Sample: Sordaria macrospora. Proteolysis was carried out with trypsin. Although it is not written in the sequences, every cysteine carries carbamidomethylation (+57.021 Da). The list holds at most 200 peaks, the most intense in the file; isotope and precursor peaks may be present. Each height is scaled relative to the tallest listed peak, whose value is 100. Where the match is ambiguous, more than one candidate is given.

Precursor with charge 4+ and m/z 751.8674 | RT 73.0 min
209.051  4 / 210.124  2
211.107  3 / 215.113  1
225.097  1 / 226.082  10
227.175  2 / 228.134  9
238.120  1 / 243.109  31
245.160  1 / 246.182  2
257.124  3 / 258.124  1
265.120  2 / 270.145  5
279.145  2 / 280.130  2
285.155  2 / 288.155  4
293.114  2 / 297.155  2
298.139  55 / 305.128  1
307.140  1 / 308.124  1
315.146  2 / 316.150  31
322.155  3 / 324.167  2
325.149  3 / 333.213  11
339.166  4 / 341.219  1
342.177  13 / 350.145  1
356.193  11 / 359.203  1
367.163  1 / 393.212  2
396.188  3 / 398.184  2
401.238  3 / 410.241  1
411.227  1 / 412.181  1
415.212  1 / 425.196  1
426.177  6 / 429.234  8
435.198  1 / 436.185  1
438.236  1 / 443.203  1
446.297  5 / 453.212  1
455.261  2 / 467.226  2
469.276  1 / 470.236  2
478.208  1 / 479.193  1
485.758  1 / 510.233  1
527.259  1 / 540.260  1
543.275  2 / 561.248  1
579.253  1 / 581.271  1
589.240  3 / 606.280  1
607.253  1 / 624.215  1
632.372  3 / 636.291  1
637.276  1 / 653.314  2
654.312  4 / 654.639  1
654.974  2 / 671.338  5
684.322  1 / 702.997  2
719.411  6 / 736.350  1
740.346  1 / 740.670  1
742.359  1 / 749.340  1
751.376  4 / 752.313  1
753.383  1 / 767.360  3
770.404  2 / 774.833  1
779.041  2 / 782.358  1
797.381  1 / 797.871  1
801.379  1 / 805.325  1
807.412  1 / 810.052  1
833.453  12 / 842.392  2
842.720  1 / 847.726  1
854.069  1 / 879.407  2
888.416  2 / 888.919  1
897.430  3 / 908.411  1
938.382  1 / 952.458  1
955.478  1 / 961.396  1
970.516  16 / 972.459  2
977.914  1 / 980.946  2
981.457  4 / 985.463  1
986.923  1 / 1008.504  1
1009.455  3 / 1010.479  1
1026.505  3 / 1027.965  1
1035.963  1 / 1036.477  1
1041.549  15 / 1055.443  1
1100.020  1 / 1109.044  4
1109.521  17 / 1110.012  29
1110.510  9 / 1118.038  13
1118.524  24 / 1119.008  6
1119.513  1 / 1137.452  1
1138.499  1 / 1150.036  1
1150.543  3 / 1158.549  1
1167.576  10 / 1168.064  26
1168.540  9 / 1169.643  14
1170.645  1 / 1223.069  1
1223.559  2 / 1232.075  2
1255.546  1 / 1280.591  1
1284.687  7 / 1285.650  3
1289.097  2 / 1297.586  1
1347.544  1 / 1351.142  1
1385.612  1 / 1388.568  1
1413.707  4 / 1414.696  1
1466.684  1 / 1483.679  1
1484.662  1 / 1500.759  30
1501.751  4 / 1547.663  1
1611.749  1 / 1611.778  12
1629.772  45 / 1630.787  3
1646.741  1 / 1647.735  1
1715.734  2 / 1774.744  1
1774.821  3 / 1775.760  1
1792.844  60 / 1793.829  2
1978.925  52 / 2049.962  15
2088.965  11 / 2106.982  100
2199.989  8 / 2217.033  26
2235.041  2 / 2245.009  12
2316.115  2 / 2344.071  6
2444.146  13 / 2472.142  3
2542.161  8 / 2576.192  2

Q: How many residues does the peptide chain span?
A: Its length is 26 residues.

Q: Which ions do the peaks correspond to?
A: 246.182 = y_2; 333.213 = y_3; 446.297 = y_4; 632.372 = y_5; 719.411 = y_6; 833.453 = y_7; 970.516 = y_8; 485.758 = y_8²⁺; 1041.549 = y_9; 1169.643 = y_10; 1284.687 = y_11; 1413.707 = y_12; 1500.759 = y_13; 1629.772 = y_14; 1792.844 = y_15; 1978.925 = y_16; 2049.962 = y_17; 2106.982 = y_18; 702.997 = y_18³⁺; 2235.041 = y_19; 1118.038 = y_19²⁺; 1167.576 = y_20²⁺; 2576.192 = y_22; 316.150 = b_3; 429.234 = b_4; 543.275 = b_5; 671.338 = b_6; 770.404 = b_7; 955.478 = b_9; 1026.505 = b_10; 742.359 = y_13-NH3²⁺; 1611.778 = y_14-H2O; 1774.821 = y_15-H2O; 888.416 = y_15-NH3²⁺; 980.946 = y_16-H2O²⁺; 981.457 = y_16-NH3²⁺; 2088.965 = y_18-H2O; 2217.033 = y_19-H2O; 1109.521 = y_19-NH3²⁺; 2316.115 = y_20-H2O; 1158.549 = y_20-H2O²⁺; 2444.146 = y_21-H2O; 1223.069 = y_21-NH3²⁺; 298.139 = b_3-H2O; 411.227 = b_4-H2O; 653.314 = b_6-H2O; 654.312 = b_6-NH3; 1008.504 = b_10-H2O; 1009.455 = b_18-NH3²⁺; 2542.161 = b_22-NH3; 288.155 = a_3; 401.238 = a_4; 215.113 = int. NQ-CO; 227.175 = int. LI; 228.134 = int. IN; 243.109 = int. NQ; 257.124 = int. QGA; 258.124 = int. AW; 265.120 = int. YE-CO; 285.155 = int. VQG; 293.114 = int. YE; 315.146 = int. GAW; 341.219 = int. LIN; 342.177 = int. NQV; 356.193 = int. INQ; 443.203 = int. QGAW; 455.261 = int. INQV; 469.276 = int. LINQ; 470.236 = int. NQVQ; 478.208 = int. GAWY; 479.193 = int. WYE; 888.919 = y_15-NH3²⁺ isotope; 1110.012 = y_19-NH3²⁺ isotope; 1110.510 = y_19-NH3²⁺ 2nd isotope; 1170.645 = y_10 isotope; 1501.751 = y_13 isotope; 1630.787 = y_14 isotope

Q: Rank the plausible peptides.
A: DSLINQVQGAWYESEDKAHNSWLSVK
Certainty: 99%

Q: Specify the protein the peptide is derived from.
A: MSC1 protein (SMACR_07332, A0A8S8ZCX6), residues 100 to 125.

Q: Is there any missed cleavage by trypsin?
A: Yes: after K17 (1 in all).

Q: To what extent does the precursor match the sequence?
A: Error in ppm: +1.4 (calculated m/z 751.8663).

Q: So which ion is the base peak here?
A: At m/z 2106.982 the ion is y_18, which denotes the last 18 residues (GAWYESEDKAHNSWLSVK), charge 1+.